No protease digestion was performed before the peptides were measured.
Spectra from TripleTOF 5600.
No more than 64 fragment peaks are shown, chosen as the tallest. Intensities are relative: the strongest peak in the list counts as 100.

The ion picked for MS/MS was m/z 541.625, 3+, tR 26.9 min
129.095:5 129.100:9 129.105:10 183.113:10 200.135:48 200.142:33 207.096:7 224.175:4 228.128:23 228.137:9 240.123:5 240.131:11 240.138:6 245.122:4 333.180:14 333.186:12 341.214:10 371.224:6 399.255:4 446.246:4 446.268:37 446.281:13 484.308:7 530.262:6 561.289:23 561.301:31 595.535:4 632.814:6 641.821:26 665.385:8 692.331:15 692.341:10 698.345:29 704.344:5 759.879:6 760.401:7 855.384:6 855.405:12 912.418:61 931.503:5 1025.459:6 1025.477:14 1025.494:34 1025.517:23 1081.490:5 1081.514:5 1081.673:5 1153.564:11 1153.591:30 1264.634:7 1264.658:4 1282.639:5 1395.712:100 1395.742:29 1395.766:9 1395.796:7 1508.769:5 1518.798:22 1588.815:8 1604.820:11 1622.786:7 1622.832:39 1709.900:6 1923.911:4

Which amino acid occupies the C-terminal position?
R (arginine).

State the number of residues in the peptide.
A total of 14 residues.

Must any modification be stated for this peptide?
None.

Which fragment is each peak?
200.142 = a2 | 228.137 = b2 | 245.122 = y2-NH3 | 333.186 = y3 | 341.214 = b3 | 371.224 = int LEK | 446.268 = y4 | 484.308 = int LLEK | 561.301 = y5 | 632.814 = y11-H2O^2 | 641.821 = y11^2 | 692.341 = y6 | 855.405 = y7 | 912.418 = y8 | 931.503 = b8 | 1025.517 = y9 | 1153.591 = y10 | 1264.634 = y11-H2O | 1282.639 = y11 | 1395.742 = y12

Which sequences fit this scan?
1. NLLEKLGYMDLASR: 0.99